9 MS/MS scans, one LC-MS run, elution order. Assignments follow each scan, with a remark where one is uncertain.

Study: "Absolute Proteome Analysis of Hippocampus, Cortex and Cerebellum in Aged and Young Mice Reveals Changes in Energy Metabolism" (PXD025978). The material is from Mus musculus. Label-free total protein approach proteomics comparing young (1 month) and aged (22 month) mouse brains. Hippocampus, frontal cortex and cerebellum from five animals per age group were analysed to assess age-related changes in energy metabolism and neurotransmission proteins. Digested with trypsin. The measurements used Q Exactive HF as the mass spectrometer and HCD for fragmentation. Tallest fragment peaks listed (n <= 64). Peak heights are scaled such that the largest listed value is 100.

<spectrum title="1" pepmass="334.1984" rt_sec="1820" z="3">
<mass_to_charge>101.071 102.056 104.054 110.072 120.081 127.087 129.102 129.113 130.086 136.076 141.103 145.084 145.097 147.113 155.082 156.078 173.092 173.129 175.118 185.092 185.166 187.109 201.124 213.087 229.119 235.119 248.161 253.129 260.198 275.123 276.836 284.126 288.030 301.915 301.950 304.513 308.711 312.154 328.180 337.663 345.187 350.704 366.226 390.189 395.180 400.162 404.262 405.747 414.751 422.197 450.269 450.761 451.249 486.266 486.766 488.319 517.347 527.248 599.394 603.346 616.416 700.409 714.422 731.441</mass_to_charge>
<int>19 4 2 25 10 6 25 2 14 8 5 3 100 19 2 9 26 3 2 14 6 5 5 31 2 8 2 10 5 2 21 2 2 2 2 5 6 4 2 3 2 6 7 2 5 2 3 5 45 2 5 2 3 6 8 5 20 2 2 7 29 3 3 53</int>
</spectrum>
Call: TAPDVLRTK
Estimated confidence: 99%
Lower-ranked matches: n/a
Annotated peaks: 145.097 a2+; 731.441 y6+; 414.751 y7++; 213.087 PD internal; 616.416 y5+; 173.092 b2+; 129.102 y1-H2O+; 276.836 y7+++; 517.347 y4+; 147.113 y1+; 185.092 PD-CO internal; 130.086 y1-NH3+; 366.226 y6++; 308.711 y5++; 405.747 y7-H2O++; 450.269 y8++; 312.154 PDV internal; 404.262 y3+; 714.422 y6-NH3+; 248.161 y2+; 155.082 b2-H2O+; 599.394 y5-NH3+; 129.113 imm. R; 284.126 APD internal

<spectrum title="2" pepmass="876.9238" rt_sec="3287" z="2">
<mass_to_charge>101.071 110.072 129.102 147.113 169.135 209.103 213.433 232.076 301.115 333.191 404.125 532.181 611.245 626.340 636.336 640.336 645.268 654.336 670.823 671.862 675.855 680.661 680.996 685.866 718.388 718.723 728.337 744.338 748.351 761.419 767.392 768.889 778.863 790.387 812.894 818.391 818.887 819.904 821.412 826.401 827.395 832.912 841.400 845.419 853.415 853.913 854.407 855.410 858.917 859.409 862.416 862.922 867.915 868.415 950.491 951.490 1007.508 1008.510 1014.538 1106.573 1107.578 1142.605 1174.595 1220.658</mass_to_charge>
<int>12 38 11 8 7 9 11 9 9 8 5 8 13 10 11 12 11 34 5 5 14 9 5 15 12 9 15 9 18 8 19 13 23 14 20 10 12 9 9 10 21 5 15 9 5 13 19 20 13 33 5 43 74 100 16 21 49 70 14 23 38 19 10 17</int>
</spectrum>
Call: GDQCQLVGPAQPSHWK isolated at M+2
Estimated confidence: 99%
Lower-ranked matches: n/a
Annotated peaks: 1008.510 y9+ iso1; 1007.508 y9+; 110.072 imm. H; 1107.578 y10+ iso1; 654.336 y5+; 1106.573 y10+; 951.490 y8+ iso1; 950.491 y8+; 101.071 imm. Q; 636.336 y5-H2O+; 129.102 y1-H2O+; 645.268 b6+; 744.338 b7+; 301.115 b3+; 147.113 y1+; 532.181 b5+; 333.191 y2+; 404.125 b4+

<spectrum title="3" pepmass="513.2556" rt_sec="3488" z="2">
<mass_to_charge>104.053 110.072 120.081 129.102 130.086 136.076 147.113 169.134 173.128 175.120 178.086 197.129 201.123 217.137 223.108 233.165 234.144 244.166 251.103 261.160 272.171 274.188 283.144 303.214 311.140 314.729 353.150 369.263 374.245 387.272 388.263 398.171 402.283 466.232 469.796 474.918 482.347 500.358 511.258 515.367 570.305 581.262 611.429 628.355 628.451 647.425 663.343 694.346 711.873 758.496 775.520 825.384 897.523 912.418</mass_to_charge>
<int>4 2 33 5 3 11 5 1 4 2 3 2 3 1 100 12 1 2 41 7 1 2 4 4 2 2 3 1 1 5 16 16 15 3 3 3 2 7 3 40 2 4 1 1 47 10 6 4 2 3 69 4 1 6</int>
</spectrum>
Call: LSMIN(deam)TMSK
Estimated confidence: 90%
Lower-ranked matches: n/a
Annotated peaks: 912.418 y8+; 129.102 y1-H2O+; 147.113 y1+; 104.053 imm. M; 825.384 y7+; 173.128 a2+; 581.262 y5+; 694.346 y6+; 130.086 y1-NH3+; 201.123 b2+; 466.232 y4+; 234.144 y2+

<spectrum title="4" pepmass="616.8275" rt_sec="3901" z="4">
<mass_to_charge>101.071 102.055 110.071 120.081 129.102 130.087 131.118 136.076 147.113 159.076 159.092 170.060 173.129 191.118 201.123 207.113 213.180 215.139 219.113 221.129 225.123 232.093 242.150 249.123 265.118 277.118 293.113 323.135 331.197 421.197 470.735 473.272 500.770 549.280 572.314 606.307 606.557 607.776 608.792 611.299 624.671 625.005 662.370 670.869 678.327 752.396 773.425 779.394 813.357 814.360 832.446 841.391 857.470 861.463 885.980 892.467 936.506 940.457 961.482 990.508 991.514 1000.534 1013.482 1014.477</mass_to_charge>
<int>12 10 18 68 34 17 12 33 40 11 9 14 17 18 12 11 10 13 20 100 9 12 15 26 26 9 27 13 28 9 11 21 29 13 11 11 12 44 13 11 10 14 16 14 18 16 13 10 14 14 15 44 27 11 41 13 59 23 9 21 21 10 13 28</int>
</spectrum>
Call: TFSGSITGPLYTHRQPSVTISSK
Estimated confidence: 90%
Lower-ranked matches: n/a
Annotated peaks: 221.129 a2+; 120.081 imm. F; 936.506 y17++; 885.980 y16++; 147.113 y1+; 129.102 y1-H2O+; 136.076 imm. Y; 857.470 y15++; 249.123 b2+; 110.071 imm. H; 130.087 y1-NH3+; 752.396 y13++; 662.370 y18+++; 670.869 y12++; 625.005 y17+++ iso1; 101.071 imm. Q; 232.093 SGS internal; 624.671 y17+++

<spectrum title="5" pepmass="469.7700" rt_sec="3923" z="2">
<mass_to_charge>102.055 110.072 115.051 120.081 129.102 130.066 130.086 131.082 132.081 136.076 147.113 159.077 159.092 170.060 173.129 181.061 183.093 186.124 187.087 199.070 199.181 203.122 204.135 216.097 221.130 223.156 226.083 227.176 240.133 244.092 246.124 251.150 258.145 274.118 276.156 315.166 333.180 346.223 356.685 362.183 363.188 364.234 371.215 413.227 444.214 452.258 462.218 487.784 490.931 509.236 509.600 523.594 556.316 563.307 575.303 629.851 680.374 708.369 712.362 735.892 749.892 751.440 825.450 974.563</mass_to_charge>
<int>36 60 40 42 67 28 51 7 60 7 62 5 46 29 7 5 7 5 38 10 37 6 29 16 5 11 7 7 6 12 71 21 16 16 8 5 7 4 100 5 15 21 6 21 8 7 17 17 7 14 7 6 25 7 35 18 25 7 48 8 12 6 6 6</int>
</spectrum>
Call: LLHLEEGK
Estimated confidence: 99%
Lower-ranked matches: n/a
Annotated peaks: 356.685 y6++; 129.102 y1-H2O+; 147.113 y1+; 110.072 imm. H; 130.086 y1-NH3+; 712.362 y6+; 199.181 a2+; 102.055 imm. E; 575.303 y5+; 204.135 y2+; 364.234 b3+; 413.227 y7++; 462.218 y4+; 509.236 HLEE internal; 444.214 y4-H2O+; 333.180 y3+; 227.176 b2+; 825.450 y7+; 186.124 y2-H2O+; 315.166 y3-H2O+; 346.223 b3-H2O+

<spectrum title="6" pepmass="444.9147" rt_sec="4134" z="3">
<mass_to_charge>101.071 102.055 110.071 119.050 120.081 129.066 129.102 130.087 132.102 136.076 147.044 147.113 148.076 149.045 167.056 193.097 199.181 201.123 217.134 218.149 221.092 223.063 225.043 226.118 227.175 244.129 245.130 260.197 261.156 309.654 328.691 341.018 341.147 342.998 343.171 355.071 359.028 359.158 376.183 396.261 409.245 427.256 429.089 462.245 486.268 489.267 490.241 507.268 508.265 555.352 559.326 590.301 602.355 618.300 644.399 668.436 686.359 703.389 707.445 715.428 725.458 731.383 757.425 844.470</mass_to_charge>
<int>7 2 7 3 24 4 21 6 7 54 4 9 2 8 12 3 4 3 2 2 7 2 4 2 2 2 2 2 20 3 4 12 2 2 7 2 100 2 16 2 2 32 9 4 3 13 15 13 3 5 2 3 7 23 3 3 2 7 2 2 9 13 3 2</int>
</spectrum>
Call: REGFQLLLN(deam)NK
Estimated confidence: 95%
Lower-ranked matches: n/a
Annotated peaks: 120.081 imm. F; 618.300 b5+; 129.102 y1-H2O+; 261.156 y2+; 376.183 y3+; 490.241 b4+; 731.383 b6+; 489.267 y4+; 147.113 y1+; 703.389 a6+; 343.171 b3+; 602.355 y5+; 101.071 imm. Q; 130.087 y1-NH3+; 462.245 a4+; 309.654 b5++; 590.301 a5+; 844.470 b7+; 102.055 imm. E; 359.158 y3-NH3+; 244.129 y2-NH3+

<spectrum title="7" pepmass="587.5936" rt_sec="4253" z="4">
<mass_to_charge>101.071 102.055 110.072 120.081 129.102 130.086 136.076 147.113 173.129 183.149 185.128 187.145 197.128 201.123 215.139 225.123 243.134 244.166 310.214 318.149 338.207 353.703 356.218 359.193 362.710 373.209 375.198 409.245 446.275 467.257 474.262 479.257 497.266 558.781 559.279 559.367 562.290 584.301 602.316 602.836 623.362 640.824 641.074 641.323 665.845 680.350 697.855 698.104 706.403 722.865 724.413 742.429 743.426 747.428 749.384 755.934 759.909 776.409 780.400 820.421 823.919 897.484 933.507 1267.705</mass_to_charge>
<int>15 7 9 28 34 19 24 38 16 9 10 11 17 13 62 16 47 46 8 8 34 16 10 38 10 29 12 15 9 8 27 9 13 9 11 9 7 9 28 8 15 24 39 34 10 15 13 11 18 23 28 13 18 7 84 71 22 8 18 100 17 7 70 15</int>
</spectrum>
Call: ARPLGQTLPLRTTVNN(deam)GTVLPK
Estimated confidence: 50%
Lower-ranked matches: ARPLGQTLPLRTTVN(deam)NGTVLPK (10%)
Annotated peaks under the best match: 755.934 y14++; 244.166 y2+; 147.113 y1+; 129.102 y1-H2O+; 724.413 b7+; 130.086 y1-NH3+; 706.403 b7-H2O+; 353.703 b7-H2O++; 101.071 imm. Q; 623.362 b6+; 362.710 b7++

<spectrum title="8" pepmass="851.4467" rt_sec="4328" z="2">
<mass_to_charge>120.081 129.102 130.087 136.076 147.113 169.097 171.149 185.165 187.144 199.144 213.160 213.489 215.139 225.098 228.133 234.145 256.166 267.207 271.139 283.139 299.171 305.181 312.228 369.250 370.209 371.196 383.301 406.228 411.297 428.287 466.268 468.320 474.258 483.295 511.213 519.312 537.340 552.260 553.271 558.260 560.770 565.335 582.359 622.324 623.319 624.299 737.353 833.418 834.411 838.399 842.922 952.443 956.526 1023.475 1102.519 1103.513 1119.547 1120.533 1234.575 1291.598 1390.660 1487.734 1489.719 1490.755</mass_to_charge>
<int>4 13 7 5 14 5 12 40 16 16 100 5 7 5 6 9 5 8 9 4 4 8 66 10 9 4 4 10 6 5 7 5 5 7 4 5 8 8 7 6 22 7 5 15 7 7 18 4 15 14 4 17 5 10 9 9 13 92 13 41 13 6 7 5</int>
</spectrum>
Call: VIVVGNPANTN(deam)CLTASK
Estimated confidence: 99%
Lower-ranked matches: n/a
Annotated peaks: 213.160 b2+; 1120.533 y11+; 312.228 b3+; 1291.598 y13+; 185.165 a2+; 560.770 y11++; 737.353 y7+; 952.443 y9+; 187.144 LT-CO internal; 199.144 VV internal; 622.324 y6+; 838.399 y8+; 147.113 y1+; 129.102 y1-H2O+; 1234.575 y12+; 1390.660 y14+; 171.149 VV-CO internal; 369.250 IVVG internal; 406.228 y4+; 1023.475 y10+; 370.209 VVGN internal; 1103.513 y11-NH3+; 1102.519 y11-H2O+; 271.139 VGN internal; 234.145 y2+; 305.181 y3+; 552.260 y11-NH3++; 565.335 b6-NH3+; 130.087 y1-NH3+; 215.139 LT internal; 1489.719 y15+; 411.297 b4+; 169.097 PA internal; 256.166 VVG internal; 519.312 y5+; 468.320 b5+; 582.359 b6+; 383.301 a4+; 283.139 NPA internal

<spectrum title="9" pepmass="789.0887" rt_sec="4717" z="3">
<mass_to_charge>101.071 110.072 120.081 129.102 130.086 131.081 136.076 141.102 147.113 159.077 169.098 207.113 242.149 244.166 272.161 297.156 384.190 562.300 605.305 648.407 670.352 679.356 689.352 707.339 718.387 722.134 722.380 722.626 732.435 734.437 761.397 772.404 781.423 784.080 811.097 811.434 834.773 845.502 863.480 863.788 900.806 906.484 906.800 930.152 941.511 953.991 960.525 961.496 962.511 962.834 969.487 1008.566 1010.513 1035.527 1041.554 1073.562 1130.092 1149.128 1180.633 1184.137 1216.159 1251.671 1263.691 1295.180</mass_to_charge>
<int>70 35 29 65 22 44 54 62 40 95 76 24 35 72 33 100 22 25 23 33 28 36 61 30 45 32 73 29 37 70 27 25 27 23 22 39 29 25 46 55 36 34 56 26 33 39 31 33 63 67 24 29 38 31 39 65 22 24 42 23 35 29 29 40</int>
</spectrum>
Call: SFVHRVSQLSSQ(deam)YLALSNVTK
Estimated confidence: 60%
Lower-ranked matches: SFVHRVSQ(deam)LSSQYLALSNVTK (5%)
The doubt is over which residue is modified.
Annotated peaks under the best match: 101.071 imm. Q; 129.102 y1-H2O+; 136.076 imm. Y; 147.113 y1+; 811.434 y15-H2O++; 732.435 y7+; 679.356 b12++; 110.072 imm. H; 941.511 b8+; 1008.566 y9+; 120.081 imm. F; 670.352 b12-H2O++; 845.502 y8+; 562.300 b10-H2O++; 207.113 a2+; 130.086 y1-NH3+